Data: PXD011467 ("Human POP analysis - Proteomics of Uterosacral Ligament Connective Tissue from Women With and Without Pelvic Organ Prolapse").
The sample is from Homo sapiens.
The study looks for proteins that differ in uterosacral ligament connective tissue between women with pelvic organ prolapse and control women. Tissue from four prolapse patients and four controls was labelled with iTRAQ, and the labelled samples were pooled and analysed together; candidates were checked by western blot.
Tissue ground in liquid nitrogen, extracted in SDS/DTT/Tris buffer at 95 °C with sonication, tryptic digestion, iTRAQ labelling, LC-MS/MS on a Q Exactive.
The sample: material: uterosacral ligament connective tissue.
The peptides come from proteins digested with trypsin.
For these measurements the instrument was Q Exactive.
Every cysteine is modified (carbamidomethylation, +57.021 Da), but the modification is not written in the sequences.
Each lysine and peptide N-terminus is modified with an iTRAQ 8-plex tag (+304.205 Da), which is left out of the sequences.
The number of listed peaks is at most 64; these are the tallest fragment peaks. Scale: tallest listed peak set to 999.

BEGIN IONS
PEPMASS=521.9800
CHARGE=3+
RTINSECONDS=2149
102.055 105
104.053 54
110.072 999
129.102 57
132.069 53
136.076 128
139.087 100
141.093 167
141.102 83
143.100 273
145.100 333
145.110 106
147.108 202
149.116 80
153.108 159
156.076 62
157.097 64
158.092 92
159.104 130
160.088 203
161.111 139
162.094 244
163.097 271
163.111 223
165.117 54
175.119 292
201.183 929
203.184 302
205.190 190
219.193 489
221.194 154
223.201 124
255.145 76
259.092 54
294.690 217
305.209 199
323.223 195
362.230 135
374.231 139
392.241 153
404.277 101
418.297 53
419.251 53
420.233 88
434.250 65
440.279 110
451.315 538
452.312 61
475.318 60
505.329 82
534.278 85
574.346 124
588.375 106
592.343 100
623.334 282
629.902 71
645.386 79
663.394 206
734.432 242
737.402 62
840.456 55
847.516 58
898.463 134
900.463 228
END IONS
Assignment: SISAALEHK (confidence 99%)
Calculated mass: 1562.9242 Da
Mass error: -3.8 ppm
Bonds covered: 7 of 8
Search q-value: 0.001
Protein's organism: Homo sapiens
Measured neutral mass: 1562.918 Da
Ion assignments: [(102.06, "E immonium"), (110.07, "H immonium"), (294.69, "y2^2"), (305.21, "cleaved tag"), (392.24, "b1"), (451.32, "y1"), (505.33, "b2"), (574.35, "b3-H2O"), (588.38, "y2"), (645.39, "b4-H2O"), (663.39, "b4"), (734.43, "b5"), (847.52, "b6")]